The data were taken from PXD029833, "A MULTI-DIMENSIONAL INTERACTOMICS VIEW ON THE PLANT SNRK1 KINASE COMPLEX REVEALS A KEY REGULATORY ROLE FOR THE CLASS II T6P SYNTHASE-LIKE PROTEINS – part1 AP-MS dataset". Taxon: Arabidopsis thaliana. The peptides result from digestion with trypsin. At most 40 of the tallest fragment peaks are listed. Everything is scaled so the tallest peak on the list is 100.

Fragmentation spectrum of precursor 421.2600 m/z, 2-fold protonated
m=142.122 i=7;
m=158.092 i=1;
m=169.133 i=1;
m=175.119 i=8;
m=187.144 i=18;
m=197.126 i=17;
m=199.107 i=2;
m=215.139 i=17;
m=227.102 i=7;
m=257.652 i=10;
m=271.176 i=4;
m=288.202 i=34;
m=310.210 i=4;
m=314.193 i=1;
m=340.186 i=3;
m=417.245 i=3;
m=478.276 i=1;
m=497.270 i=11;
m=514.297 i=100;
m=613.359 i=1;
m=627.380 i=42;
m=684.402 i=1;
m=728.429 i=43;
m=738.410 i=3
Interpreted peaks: y1 +R 175.119, y2 +I 288.202, y3 +E 417.245, y4 +P 514.297, y4^2 257.652, y5 +I 627.380, y5^2 314.193, y6 +T 728.429, b2 +IT 215.139, y1-NH3 158.092, y2-NH3 271.176, y4-NH3 497.270, b2-H2O 197.126, b3-H2O 310.210, a2 187.144, int PE-CO 199.107, int PE 227.102, int IPE 340.186
Suggested sequence: ITIPEIR
Estimated confidence: 99%
Calculated monoisotopic mass: 840.5069 Da
Precursor error: -1.7 ppm
Backbone bonds with an ion: 6 of 6
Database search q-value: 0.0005
Observed mass: 840.505 Da